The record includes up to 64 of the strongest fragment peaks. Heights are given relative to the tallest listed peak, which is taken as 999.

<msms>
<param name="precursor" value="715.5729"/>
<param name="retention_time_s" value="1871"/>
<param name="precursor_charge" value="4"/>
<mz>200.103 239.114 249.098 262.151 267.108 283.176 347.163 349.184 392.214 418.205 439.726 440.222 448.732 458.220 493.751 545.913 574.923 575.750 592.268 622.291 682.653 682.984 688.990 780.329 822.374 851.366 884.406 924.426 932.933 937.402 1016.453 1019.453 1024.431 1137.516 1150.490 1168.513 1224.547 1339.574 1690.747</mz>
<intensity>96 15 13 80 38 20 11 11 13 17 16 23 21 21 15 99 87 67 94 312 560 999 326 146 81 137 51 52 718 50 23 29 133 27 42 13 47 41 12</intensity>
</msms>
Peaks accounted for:
239.11  a2
249.10  b2-H2O
262.15  y2
267.11  b2
545.91  b16+++
574.92  b17+++
822.37  y7
937.40  y8
1016.45  b9
1019.45  b20++
1024.43  y9
1137.52  y10
1224.55  y11
1339.57  y12
ID: HETYRGNASPGAAAHDSISDYGPQDSR 0.90
Mods: none; Calculated mass: 2858.2604 Da; Error: +0.7 ppm; Matched intensity: 17%; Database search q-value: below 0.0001; Taxon: Mus musculus; Measured neutral mass: 2858.262 Da

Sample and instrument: Organism(s): Mus musculus. Conditions of this sample: material: nuclear extract; extract: GFP-trap immunoprecipitate. Peptides were produced with trypsin as the protease. Instrument: Q Exactive HF-X (fragmentation by HCD).